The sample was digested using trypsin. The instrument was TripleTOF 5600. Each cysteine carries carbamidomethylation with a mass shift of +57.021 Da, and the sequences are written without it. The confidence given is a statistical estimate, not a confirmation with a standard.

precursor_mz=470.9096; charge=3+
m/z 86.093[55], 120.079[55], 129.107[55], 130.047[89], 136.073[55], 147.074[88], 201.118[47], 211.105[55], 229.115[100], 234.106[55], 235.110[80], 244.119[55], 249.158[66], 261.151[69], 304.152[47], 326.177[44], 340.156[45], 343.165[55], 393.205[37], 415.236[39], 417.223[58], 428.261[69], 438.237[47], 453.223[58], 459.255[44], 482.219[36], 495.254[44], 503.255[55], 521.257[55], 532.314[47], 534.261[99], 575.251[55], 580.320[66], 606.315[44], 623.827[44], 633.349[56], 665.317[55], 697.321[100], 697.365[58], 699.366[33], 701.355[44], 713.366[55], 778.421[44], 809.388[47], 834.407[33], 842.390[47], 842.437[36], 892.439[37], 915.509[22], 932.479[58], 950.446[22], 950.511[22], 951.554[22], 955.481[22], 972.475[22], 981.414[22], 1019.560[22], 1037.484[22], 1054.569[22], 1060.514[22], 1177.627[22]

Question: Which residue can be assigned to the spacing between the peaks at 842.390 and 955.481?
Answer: Here the gap is 113.091, a match for leucine or isoleucine (L/I) with its residue mass of 113.084.

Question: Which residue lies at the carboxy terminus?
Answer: Q = glutamine.

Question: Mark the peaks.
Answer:
147.074 y1 +Q
234.106 y2 +S
713.366 y7
842.390 y8 +E
955.481 y9 +I
343.165 b3 +VQD
892.439 b8
1177.627 b11 +LTA
130.047 y1-17
211.105 b2-17
438.237 b4-18
580.320 b11-18^2+
623.827 b12-18^2+
86.093 imm. L/I

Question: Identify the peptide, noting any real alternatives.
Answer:
* VQDLIEGHLTASQ - 99%

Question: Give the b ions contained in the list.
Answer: b3, b8 and b11.

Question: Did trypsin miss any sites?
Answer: There are none.

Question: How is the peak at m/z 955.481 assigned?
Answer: m/z 955.481: y9, the last 9 residues (IEGHLTASQ), charge 1+.